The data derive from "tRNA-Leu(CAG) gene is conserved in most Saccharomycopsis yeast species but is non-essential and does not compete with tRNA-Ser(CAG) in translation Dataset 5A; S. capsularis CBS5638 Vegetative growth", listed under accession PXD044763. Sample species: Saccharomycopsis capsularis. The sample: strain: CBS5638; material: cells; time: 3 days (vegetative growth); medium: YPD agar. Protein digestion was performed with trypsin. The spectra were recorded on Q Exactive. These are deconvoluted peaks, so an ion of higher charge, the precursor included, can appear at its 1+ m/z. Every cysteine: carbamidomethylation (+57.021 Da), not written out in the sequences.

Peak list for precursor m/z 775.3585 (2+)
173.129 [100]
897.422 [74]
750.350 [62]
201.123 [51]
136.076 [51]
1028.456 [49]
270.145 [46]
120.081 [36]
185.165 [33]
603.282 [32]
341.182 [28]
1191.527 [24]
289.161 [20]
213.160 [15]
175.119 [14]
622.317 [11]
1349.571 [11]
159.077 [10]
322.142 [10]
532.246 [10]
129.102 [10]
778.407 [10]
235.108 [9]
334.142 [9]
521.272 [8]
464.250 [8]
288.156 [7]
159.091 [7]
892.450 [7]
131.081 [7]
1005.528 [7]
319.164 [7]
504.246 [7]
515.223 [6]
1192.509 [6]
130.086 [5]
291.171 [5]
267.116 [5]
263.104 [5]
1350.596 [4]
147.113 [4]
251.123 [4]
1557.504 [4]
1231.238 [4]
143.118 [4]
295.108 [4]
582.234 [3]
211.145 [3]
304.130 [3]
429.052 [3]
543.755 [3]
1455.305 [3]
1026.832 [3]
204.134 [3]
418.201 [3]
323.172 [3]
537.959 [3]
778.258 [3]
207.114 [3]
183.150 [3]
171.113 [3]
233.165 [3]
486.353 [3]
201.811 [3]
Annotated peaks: y1 +R (175.119); y2 +N (289.161); y3 +E (418.201); y4 +N (532.246); y5 +A (603.282); y6 +F (750.350); y7 +F (897.422); y8 +M (1028.456); y9 +Y (1191.527); y11 +SA (1349.571); b2 +SL (201.123); b3 +S (288.156); y4-NH3 (515.223); b3-H2O (270.145); b4-H2O (341.182); b5-H2O (504.246); a2 (173.129); SA-CO internal (131.081); SA internal (159.077); AY-CO internal (207.114); AY internal (235.108); YM-CO internal (267.116); YM internal (295.108); SAY-H2O internal (304.130); SAY internal (322.142); immonium F (120.081); immonium Y (136.076)
Proposed peptides: {"SLSAYMFFANENR": "99%"}
Chemical formula: C69H100N18O21S | Monoisotopic mass: 1548.7031 Da | Precursor error: -0.4 ppm | Intensity explained: 75% | Cleavages seen: 11 of 12 | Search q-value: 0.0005